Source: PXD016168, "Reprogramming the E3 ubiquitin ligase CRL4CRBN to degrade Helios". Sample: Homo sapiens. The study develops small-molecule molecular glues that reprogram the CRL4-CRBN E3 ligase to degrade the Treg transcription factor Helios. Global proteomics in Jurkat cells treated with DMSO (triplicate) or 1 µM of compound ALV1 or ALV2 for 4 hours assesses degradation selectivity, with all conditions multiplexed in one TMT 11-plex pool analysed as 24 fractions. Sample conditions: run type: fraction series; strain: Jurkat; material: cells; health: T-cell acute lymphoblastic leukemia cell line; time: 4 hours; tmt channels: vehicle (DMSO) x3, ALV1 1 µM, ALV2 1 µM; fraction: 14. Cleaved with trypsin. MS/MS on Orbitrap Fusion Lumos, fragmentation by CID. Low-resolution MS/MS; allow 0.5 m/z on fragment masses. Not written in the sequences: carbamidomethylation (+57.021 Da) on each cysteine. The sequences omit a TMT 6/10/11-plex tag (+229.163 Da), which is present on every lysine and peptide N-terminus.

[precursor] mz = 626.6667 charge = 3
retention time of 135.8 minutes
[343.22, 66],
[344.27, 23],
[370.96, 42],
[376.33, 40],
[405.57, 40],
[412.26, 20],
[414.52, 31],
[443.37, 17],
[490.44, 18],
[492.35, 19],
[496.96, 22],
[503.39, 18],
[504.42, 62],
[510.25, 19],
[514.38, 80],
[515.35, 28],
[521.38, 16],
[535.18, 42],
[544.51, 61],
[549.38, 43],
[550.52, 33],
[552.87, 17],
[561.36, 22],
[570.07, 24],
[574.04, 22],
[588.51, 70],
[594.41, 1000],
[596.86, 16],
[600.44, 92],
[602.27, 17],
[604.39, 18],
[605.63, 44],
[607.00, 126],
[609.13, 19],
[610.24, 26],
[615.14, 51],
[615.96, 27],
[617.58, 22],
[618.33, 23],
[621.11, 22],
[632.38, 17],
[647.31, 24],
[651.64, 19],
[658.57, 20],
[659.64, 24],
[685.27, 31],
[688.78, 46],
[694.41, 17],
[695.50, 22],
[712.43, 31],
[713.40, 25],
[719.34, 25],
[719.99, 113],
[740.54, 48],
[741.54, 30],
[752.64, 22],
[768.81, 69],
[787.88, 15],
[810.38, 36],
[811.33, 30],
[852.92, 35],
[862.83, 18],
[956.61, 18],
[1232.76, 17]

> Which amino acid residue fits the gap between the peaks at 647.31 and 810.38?
The gap is 163.07, which matches tyrosine (Y), residue mass 163.06.

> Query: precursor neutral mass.
First m/z − 1.00728, then × 3: 1876.978 Da.

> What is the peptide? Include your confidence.
NVALLSQLYHS(ph)PAR, 98%

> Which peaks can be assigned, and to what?
343.22 y3
647.31 y5
810.38 y6
570.07 y9++
514.38 b3
740.54 b5
412.26 y4-H3PO4
549.38 y5-H3PO4
712.43 y6-H3PO4
594.41 prec-H3PO4+++
515.35 b3 13C

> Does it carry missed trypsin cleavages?
None.